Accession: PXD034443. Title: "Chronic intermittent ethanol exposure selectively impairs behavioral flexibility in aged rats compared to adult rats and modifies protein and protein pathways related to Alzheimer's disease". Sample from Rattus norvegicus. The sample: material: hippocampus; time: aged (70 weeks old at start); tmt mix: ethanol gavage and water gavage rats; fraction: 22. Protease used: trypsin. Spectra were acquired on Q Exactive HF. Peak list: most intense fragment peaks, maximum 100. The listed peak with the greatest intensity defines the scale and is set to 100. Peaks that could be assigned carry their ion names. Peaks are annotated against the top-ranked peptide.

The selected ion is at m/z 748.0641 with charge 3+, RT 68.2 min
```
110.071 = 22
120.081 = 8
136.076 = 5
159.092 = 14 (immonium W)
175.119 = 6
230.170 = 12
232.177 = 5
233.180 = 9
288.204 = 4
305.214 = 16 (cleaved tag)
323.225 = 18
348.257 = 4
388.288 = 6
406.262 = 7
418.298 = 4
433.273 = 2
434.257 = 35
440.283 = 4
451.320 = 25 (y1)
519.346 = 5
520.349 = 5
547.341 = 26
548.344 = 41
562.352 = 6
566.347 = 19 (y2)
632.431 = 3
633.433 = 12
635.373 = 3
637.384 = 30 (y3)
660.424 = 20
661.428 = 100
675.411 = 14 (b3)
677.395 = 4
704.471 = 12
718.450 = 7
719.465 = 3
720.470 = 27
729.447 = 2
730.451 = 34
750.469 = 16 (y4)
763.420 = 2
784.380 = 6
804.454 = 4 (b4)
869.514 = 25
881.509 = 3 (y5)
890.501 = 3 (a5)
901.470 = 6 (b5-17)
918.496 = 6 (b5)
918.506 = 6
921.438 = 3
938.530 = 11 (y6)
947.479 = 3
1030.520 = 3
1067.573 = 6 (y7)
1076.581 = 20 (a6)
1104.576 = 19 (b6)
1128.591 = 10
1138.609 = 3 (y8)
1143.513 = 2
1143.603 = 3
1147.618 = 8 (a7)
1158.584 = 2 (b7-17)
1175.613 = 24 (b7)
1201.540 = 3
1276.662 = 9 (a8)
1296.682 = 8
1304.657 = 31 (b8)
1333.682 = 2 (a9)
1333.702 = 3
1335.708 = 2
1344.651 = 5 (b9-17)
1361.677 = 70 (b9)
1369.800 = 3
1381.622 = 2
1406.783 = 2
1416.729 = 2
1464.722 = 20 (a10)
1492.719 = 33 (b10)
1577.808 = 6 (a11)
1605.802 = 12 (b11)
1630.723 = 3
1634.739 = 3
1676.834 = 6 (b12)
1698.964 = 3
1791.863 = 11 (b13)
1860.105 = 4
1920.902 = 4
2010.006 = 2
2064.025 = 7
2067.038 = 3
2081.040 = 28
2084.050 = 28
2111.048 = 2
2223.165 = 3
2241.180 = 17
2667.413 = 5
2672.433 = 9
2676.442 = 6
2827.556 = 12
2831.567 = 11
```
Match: [TMTpro]-RVDENWAEGMLADK[TMTpro]
Probability: 0.99
Also possible: -
Modified residues: a TMTpro tag on the N-terminus and a TMTpro tag on K14
Monoisotopic mass: 2241.1709 Da
Error: -0.2 ppm
Cleavages seen: 11 of 13
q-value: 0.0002
Protein's organism: Rattus norvegicus
Observed mass: 2241.170 Da